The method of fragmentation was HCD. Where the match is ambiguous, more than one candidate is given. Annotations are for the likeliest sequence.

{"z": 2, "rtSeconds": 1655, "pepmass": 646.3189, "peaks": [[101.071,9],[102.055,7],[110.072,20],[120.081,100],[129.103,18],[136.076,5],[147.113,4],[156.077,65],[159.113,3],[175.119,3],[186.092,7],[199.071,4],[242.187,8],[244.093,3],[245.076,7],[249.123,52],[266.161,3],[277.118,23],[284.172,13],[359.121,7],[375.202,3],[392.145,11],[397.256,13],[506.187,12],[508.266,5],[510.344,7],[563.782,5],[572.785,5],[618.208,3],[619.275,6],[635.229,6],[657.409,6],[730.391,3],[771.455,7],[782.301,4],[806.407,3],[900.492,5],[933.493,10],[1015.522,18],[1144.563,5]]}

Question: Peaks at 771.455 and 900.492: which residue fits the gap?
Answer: For a gap of 129.037, the match is glutamate (E), with residue mass 129.043.

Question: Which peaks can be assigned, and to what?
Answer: y1 +H 156.077, y2 +K 284.172, y3 +L 397.256, y4 +I 510.344, y5 +F 657.409, y6 +N 771.455, y7 +E 900.492, y8 +D 1015.522, y8²⁺ 508.266, y9 +E 1144.563, y9²⁺ 572.785, b2 +FE 277.118, b3 +D 392.145, b5 +EN 635.229, b6 +F 782.301, y2-H2O 266.161, y9-H2O²⁺ 563.782, b5-NH3 618.208, a2 249.123, LK internal 242.187, EN internal 244.093, ED internal 245.076, DEN internal 359.121, NFI internal 375.202, DENF internal 506.187, Imm-E 102.055, Imm-H 110.072, Imm-F 120.081

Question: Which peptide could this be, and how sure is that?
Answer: FEDENFILKH (prob. 99%)

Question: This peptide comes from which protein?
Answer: Peptidyl-prolyl cis-trans isomerase A (PPIA, P62937), residues 83 to 92.

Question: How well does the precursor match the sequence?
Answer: From the calculated m/z, 646.3195, an error of -0.9 ppm follows.

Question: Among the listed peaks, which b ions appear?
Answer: b2, b3, b5 and b6.